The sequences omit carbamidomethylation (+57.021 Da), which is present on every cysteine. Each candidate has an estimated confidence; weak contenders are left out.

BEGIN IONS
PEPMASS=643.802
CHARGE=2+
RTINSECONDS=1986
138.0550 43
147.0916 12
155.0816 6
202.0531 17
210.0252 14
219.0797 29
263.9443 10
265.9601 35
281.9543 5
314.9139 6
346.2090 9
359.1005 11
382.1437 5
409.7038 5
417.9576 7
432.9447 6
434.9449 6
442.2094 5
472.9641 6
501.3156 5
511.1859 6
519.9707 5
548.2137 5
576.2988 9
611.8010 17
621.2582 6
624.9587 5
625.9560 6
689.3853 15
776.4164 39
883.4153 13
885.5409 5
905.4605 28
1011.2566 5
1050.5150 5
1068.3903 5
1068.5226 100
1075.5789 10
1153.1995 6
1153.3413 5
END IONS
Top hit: AM[Oxidation]YESLTEQAK
Confidence: 99%
Modified residues: oxidation on M2; Calculated monoisotopic mass: 1285.5860 Da; Intensity explained: 50%; Backbone bonds with an ion: 6 of 10; Protein's organism: Dehalococcoides mccartyi; Order not fixed by the main ion series: A1-M2, T7-E8, Q9-K11
Fragment annotation: 155.0816 = b2-CH4SO; 219.0797 = b2; 346.2090 = y3; 382.1437 = b3; 511.1859 = b4; 576.2988 = y5; 611.8010 = precursor-CH4SO^2; 689.3853 = y6; 776.4164 = y7; 905.4605 = y8; 1050.5150 = y9-H2O; 1068.5226 = y9

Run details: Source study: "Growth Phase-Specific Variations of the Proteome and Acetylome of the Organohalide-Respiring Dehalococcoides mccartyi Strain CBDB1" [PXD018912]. Sample organism: Dehalococcoides mccartyi CBDB1. Experimental condition: strain: CBDB1; material: cells; medium: carbonate-buffered synthetic medium with acetate, hydrogen and 1,2,3-trichlorobenzene. Enzymatic digestion was performed using trypsin.